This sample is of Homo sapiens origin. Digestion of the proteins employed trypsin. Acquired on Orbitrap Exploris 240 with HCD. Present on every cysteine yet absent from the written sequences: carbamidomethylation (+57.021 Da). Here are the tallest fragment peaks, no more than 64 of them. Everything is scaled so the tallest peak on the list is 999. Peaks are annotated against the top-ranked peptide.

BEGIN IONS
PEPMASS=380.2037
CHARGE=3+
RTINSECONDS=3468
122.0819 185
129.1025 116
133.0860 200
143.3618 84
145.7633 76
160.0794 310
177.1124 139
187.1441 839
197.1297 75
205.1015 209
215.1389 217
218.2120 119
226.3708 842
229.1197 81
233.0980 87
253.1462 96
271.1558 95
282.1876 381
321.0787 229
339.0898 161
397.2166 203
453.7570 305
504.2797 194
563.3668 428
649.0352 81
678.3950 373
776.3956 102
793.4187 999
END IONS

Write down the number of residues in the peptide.
Residues: 9.

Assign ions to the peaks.
563.3668 → y4+
282.1876 → y4++
678.3950 → y5+ +D
793.4187 → y6+ +D
397.2166 → y6++
453.7570 → y7++ +L
504.2797 → y8++ +T
233.0980 → b2+ +MT
129.1025 → y1-H2O+
776.3956 → y6-NH3+
205.1015 → a2+
187.1441 → int TL-CO
197.1297 → int TL-H2O
215.1389 → int TL
229.1197 → int LD

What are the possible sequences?
1) MTLDDFRIK (99%)

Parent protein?
Keratin, type I cytoskeletal 9 (KRT9, P35527), residues 234 to 242.